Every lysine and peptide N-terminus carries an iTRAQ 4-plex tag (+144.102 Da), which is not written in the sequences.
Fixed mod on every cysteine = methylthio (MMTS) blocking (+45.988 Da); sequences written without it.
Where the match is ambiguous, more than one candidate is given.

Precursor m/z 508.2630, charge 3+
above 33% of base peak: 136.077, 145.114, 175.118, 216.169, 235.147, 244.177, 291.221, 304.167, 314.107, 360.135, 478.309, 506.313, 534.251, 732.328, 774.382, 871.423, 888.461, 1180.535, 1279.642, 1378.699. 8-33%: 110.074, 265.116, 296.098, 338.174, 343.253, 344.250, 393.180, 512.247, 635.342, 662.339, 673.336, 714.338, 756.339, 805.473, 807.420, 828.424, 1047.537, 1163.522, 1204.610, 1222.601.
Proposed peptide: VVYEPTRTEER
Confidence: 0.99
Could also be: -
Mods: only the fixed ones
Formula: C63[13C]3H107N18[15N]O22
Calculated monoisotopic mass: 1521.7909 Da
Precursor mass error: -15.6 ppm
Intensity explained: 44%
Taxon: Acidithiobacillus ferrooxidans
Order not fixed by the main ion series: V2-Y3, P5-R7, T8-E9
Peak identities:
175.118  y1
304.167  y2
534.251  y4
888.461  y7
1279.642  y10
244.177  b1
506.313  b3
635.342  b4
673.336  y5-17
774.382  y6-17
871.423  y7-17
1163.522  y9-17
478.309  a3
136.077  immonium Y

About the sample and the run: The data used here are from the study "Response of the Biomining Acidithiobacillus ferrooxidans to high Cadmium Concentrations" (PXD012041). The sample comes from Acidithiobacillus ferrooxidans ATCC 53993. Cells washed, sonicated; proteins precipitated, reduced (TCEP), alkylated (MMTS), trypsin-digested, iTRAQ 4-plex labelled (114 control, 115 adapted 100 mM CdSO4, 116 75 mM CdSO4 shock), pooled; nanoLC C18 250 min gradient, TripleTOF 5600 IDA. Protease: trypsin. Data acquired on TripleTOF 5600.